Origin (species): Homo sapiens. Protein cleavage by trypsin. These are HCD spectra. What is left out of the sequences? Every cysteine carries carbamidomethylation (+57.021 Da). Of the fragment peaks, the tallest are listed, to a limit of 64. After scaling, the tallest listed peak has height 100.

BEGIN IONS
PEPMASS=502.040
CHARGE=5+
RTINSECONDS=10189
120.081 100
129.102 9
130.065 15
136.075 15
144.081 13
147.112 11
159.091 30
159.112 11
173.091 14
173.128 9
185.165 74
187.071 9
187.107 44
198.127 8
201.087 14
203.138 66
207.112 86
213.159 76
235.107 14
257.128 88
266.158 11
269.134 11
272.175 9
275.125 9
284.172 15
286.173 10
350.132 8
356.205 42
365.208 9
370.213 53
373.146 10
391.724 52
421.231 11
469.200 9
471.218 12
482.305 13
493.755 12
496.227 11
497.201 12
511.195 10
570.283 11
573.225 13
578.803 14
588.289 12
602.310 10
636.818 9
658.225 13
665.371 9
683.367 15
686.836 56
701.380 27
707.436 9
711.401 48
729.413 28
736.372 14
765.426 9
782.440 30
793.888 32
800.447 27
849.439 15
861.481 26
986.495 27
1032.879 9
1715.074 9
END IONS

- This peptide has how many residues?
  21 amino acid residues.

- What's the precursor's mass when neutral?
  M = (m/z − 1.00728) × 5 = 2505.164 Da.

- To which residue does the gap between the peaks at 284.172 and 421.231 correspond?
  gap=137.059; residue=histidine (H); residue mass=137.059

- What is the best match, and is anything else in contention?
  1) AEGEWLSFDVTDAVHEWLHHK (99%)

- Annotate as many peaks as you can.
  120.081 is imm F | 129.102 is y1-H2O | 147.112 is y1 | 159.091 is imm W | 173.091 is a2 | 201.087 is b2 | 266.158 is y2-H2O | 284.172 is y2 | 350.132 is int. SFD | 421.231 is y3 | 493.755 is y7^2 | 570.283 is y9-NH3^2 | 573.225 is b5 | 578.803 is y9^2 | 686.836 is y11^2 | 736.372 is y12^2 | 793.888 is y13^2 | 849.439 is y6 | 986.495 is y7